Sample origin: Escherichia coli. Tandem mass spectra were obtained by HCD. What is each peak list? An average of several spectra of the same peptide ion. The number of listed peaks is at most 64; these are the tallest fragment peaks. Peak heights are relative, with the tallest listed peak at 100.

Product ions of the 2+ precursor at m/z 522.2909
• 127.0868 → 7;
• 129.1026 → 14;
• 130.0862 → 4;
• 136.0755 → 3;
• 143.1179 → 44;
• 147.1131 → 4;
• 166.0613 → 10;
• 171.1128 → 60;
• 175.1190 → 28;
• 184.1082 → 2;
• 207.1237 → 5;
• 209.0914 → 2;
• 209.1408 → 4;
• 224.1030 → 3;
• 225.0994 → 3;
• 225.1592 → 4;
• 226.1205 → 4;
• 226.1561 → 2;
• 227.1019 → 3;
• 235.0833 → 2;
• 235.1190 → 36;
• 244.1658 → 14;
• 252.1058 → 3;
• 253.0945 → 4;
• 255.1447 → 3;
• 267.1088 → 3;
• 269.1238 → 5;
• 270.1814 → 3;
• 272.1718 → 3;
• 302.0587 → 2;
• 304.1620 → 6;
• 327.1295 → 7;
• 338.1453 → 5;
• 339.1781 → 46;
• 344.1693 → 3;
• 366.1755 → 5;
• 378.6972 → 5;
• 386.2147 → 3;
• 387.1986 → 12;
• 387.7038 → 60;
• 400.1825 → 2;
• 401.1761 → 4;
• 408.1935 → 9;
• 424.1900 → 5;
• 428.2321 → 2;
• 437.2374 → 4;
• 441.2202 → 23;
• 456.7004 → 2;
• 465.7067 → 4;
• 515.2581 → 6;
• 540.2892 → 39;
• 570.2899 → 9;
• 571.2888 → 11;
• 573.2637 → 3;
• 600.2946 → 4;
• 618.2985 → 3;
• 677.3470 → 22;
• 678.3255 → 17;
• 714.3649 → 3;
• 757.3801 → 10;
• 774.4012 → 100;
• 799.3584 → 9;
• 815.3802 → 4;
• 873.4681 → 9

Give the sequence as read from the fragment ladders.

Precursor: m/z 522.2909; charge: 2+; neutral mass: 1042.567 Da.

The y series goes from the C-terminus, and its starting value is water plus a proton (19.018):
y1 175.1190: +156.1012 = R
y2 304.1620: +129.0430 = E
y3 441.2202: +137.0582 = H
y4 540.2892: +99.0690 = V
y5 677.3470: +137.0578 = H
y6 774.4012: +97.0542 = P
y7 873.4681: +99.0669 = V
Delta (MH+ - last y): 170.11 = a gap (could be A + V, or G + L/I, in either order)

b ladder as read from the N-terminus, with a proton (1.007) as the base:
b2 171.1128: +170.1055 = a gap (could be A + V, or G + L/I, in either order)
b3 270.1814: +99.0686 = V

From these steps alone: {170.1055}VPHVHER.

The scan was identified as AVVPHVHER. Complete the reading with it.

170.1055 = AV (calculated 170.106)
Its calculated mass is 1042.567 Da, and the precursor gives 1042.567.

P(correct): 99%
Ion assignments: 143.12 a_2; 171.11 b_2; 175.12 y_1; 207.12 internal-PH-CO; 235.12 internal-PH; 267.11 internal-HE; 270.18 b_3; 304.16 y_2; 339.18 y_5 2+; 366.18 internal-VHE; 378.70 y_6-H2O 2+; 387.70 y_6 2+; 424.19 y_3-NH3; 428.23 y_7-H2O 2+; 437.24 y_7 2+; 441.22 y_3; 540.29 y_4; 600.29 internal-PHVHE; 677.35 y_5; 757.38 y_6-NH3; 774.40 y_6; 873.47 y_7